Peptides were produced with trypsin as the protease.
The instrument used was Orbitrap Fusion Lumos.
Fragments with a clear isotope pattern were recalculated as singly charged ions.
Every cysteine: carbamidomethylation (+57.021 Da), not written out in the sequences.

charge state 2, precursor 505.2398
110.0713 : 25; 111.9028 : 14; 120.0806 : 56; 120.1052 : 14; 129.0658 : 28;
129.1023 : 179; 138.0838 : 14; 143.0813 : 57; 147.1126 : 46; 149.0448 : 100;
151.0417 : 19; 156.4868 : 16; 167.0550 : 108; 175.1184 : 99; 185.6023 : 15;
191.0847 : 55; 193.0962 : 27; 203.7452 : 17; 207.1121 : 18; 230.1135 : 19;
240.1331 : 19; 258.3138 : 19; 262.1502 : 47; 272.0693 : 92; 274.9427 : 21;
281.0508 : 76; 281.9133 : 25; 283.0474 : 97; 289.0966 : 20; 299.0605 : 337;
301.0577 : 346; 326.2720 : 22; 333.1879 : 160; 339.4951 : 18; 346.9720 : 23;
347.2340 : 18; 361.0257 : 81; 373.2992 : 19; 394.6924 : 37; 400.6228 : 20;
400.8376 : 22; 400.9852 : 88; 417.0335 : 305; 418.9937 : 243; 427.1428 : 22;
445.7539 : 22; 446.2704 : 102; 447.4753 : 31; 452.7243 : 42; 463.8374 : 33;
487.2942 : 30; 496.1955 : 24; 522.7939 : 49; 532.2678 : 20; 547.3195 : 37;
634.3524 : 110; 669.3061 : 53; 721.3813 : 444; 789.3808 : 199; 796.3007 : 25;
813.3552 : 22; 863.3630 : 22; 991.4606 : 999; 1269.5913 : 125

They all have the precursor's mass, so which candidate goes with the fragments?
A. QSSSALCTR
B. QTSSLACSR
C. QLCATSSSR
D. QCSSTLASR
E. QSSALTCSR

D (QCSSTLASR). Matching b and y ions: 1 for A, 3 for B, 2 for C, 8 for D and 2 for E.

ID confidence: confident, 99%
Matched peaks: [(175.1184, "y1"), (262.1502, "y2"), (272.0693, "b2-NH3"), (289.0966, "b2"), (333.1879, "y3"), (446.2704, "y4"), (547.3195, "y5"), (634.3524, "y6"), (721.3813, "y7")]